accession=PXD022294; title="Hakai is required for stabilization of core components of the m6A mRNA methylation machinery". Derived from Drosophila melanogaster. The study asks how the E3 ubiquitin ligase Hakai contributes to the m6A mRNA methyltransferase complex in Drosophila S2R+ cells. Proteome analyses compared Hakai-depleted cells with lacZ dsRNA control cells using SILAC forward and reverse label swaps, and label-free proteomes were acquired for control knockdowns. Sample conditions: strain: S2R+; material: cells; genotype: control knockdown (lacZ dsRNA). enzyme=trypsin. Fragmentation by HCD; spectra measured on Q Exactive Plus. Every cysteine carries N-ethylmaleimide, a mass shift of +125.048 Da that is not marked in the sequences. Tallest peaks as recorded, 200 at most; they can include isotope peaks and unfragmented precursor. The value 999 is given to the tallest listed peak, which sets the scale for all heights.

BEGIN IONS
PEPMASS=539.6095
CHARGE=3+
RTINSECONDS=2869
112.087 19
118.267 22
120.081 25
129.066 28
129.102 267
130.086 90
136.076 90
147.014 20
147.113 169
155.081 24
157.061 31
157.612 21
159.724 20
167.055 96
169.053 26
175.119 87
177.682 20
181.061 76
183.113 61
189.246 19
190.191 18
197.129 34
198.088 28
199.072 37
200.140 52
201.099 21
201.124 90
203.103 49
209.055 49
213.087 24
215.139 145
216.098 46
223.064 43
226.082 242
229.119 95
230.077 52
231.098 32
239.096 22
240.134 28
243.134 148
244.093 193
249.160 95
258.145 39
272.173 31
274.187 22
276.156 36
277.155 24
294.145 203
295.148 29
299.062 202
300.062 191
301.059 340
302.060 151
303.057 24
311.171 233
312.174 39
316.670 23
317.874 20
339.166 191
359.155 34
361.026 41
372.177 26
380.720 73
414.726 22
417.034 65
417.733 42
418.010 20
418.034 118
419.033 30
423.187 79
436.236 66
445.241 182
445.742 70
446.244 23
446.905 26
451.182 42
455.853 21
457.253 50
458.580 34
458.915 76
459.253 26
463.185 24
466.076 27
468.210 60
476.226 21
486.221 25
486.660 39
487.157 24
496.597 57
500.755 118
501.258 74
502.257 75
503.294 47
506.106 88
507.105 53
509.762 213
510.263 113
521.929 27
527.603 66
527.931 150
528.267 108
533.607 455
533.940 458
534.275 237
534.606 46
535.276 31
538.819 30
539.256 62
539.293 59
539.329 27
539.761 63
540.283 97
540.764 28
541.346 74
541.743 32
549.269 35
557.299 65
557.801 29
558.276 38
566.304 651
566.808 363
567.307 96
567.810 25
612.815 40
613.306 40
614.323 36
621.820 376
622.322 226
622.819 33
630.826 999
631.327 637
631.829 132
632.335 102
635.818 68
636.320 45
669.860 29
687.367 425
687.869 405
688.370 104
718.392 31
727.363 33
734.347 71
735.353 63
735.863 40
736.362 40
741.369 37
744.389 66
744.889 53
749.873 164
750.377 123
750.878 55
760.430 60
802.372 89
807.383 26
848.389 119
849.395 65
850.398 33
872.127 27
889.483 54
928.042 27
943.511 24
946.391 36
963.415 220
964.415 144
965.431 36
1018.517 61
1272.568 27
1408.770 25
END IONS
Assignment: ENIELEEKERAEK
Reliability: near certain
Other possibilities: none
Formula: C67H113N19O27; Calculated monoisotopic mass: 1615.8053 Da; Matched intensity: 59%; Bonds covered: 12 of 12; Protein's organism: Drosophila melanogaster; Precursor neutral mass: 1615.807 Da
Marked peaks: 630.826 = y10++, 566.304 = y9++, 631.327 = y10++ isotope, 533.940 = prec-H2O+++ isotope, 533.607 = prec-H2O+++, 687.367 = y11++, 687.869 = y11++ isotope, 621.820 = y10-H2O++, 566.808 = y9++ isotope, 129.102 = y1-H2O, 226.082 = b2-H2O, 534.275 = prec-H2O+++ 2nd isotope, 622.322 = y10-H2O++ isotope, 509.762 = y8++, 244.093 = b2, 339.166 = b3-H2O, 445.241 = y7++, 147.113 = y1, 243.134 = int IE, 215.139 = int IE-CO, 631.829 = y10++ 2nd isotope, 500.755 = y8-H2O++, 510.263 = y8++ isotope, 688.370 = y11++ 2nd isotope, 632.335 = y10++ 3rd isotope, 567.307 = y9++ 2nd isotope, 130.086 = y1-NH3, 501.258 = y8-H2O++ isotope, 380.720 = y6++, 445.742 = y7++ isotope, 635.818 = b10++, 436.236 = y7-H2O++, 744.389 = y12++, 557.299 = y9-H2O++, 1018.517 = y8, 468.210 = b4-H2O, 760.430 = y6, 496.597 = y12+++, 889.483 = y7, 744.889 = y12++ isotope, 503.294 = y4, 216.098 = a2, 534.606 = prec-H2O+++ 3rd isotope, 636.320 = b10++ isotope, 736.362 = b12++ isotope, 735.863 = b12++, 258.145 = y2-H2O, 614.323 = y5-H2O, 276.156 = y2, 458.580 = y11+++, 622.819 = y10-H2O++ 2nd isotope, 557.801 = y9-H2O++ isotope, 372.177 = int ELE, 486.221 = b4, 567.810 = y9++ 3rd isotope, 446.244 = y7++ 2nd isotope, 316.670 = y5++, 112.087 = R-NH3 immonium